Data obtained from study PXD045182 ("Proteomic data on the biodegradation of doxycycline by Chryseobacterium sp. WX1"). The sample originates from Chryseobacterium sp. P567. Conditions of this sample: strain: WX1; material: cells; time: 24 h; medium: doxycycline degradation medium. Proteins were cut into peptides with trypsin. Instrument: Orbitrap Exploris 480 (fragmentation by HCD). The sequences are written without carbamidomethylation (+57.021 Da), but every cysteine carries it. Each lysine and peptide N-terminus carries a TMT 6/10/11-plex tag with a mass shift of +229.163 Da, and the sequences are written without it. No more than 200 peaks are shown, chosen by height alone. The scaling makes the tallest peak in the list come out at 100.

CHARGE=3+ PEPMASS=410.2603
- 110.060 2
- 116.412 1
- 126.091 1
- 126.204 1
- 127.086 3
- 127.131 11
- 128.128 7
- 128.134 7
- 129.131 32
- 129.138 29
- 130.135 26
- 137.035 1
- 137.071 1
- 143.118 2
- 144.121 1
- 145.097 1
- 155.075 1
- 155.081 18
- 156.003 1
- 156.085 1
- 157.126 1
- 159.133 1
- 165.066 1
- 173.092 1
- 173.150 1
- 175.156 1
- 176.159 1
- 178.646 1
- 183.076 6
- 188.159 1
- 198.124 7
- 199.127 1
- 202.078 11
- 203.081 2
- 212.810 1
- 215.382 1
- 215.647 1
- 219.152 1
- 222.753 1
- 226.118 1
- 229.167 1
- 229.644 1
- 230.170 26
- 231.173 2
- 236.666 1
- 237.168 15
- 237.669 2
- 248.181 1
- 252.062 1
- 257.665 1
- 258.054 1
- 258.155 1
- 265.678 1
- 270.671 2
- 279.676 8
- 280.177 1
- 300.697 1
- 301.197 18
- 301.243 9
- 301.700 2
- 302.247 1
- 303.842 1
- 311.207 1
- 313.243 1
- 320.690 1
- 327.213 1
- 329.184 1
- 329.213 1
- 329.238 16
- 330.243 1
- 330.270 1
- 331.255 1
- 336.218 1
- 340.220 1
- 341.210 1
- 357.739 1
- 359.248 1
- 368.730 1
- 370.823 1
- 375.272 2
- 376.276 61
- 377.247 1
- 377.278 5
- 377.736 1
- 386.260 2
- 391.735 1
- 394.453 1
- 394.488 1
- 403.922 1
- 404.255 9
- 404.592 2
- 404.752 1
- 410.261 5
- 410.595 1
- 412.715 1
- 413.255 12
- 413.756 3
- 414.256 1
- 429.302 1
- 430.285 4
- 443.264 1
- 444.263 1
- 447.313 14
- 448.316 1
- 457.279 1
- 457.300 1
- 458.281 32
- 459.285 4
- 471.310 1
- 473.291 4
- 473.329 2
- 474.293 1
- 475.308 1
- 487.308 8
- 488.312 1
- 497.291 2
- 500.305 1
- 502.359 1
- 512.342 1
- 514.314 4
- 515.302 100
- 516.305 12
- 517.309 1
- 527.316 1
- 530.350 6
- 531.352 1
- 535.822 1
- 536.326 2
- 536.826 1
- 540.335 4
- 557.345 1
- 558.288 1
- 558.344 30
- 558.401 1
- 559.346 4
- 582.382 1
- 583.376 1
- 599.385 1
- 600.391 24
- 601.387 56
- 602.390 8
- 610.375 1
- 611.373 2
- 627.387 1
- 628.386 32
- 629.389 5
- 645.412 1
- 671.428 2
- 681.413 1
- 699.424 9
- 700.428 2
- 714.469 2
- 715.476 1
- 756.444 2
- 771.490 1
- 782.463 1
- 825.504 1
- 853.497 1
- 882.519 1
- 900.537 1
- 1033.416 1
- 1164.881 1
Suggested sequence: VELQGPK (likely)
Precursor neutral mass: 1227.759 Da
Assignments: 376.276 [y1] | 473.329 [y2] | 237.168 [y2^2+] | 530.350 [y3] | 265.678 [y3^2+] | 771.490 [y5] | 900.537 [y6] | 329.238 [b1] | 458.281 [b2] | 699.424 [b4] | 756.444 [b5] | 853.497 [b6] | 359.248 [y1-NH3] | 512.342 [y3-H2O] | 377.736 [y5-NH3^2+] | 882.519 [y6-H2O] | 681.413 [b4-H2O] | 301.243 [a1] | 430.285 [a2] | 671.428 [a4] | 825.504 [a6] | 404.255 [parent-H2O^3+] | 410.261 [parent^3+] | 230.170 [intact tag] | 127.131 [tag reporter] | 128.128 [tag reporter] | 128.134 [tag reporter] | 129.131 [tag reporter] | 129.138 [tag reporter] | 130.135 [tag reporter] | 231.173 [intact tag 13C] | 237.669 [y2^2+ 13C] | 302.247 [a1 13C] | 330.243 [b1 13C] | 377.278 [y1 13C] | 404.592 [parent-H2O^3+ 13C] | 410.595 [parent^3+ 13C] | 459.285 [b2 13C] | 531.352 [y3 13C] | 700.428 [b4 13C]